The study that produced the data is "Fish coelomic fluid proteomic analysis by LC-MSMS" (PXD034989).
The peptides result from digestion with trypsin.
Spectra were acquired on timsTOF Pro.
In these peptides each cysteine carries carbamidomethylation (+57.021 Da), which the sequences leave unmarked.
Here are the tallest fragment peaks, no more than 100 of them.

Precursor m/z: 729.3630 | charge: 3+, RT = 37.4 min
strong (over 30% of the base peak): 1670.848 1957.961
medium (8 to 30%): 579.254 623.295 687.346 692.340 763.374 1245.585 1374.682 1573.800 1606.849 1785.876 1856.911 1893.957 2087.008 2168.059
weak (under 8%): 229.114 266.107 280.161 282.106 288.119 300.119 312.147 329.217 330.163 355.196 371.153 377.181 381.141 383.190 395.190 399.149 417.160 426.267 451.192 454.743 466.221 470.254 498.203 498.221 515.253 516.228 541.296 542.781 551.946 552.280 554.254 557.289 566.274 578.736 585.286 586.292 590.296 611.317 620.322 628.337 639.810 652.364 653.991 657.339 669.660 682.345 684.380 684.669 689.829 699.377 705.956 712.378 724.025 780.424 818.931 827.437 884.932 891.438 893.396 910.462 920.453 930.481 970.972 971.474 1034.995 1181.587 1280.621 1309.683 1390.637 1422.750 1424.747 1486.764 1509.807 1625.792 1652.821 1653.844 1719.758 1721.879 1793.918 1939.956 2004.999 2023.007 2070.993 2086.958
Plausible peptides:
- VETADPSLKPEQQAIQEM(ox)R: 0.99
Mass error: -0.6 ppm
Bonds covered: 14 of 18
Precursor neutral mass: 2185.067 Da
Order taken from the database: P10-Q12, E17-R19
Assignments: {"451.192": "y3", "579.254": "y4", "692.340": "y5", "763.374": "y6", "891.438": "y7", "1245.585": "y10", "623.295": "y10^2+", "687.346": "y11^2+", "1486.764": "y12", "1573.800": "y13", "1670.848": "y14", "1785.876": "y15", "1856.911": "y16", "1957.961": "y17", "2087.008": "y18", "330.163": "b3", "516.228": "b5", "515.253": "y4-CH4SO", "628.337": "y5-CH4SO", "699.377": "y6-CH4SO", "827.437": "y7-CH4SO", "1181.587": "y10-CH4SO", "1309.683": "y11-CH4SO", "1509.807": "y13-CH4SO", "1606.849": "y14-CH4SO", "1652.821": "y14-H2O", "1721.879": "y15-CH4SO", "884.932": "y15-NH3^2+", "920.453": "y16-NH3^2+", "1893.957": "y17-CH4SO", "1939.956": "y17-H2O", "970.972": "y17-NH3^2+", "2023.007": "y18-CH4SO", "1034.995": "y18-H2O^2+", "383.190": "b4-H2O", "498.221": "b5-H2O", "639.810": "b12-NH3^2+", "282.106": "internal-DPS-H2O", "288.119": "internal-TAD", "300.119": "internal-DPS", "329.217": "internal-SLK", "355.196": "internal-KPE", "371.153": "internal-ADPS", "417.160": "internal-ETAD", "426.267": "internal-PSLK", "554.254": "internal-PEQQA", "652.364": "internal-PSLKPE"}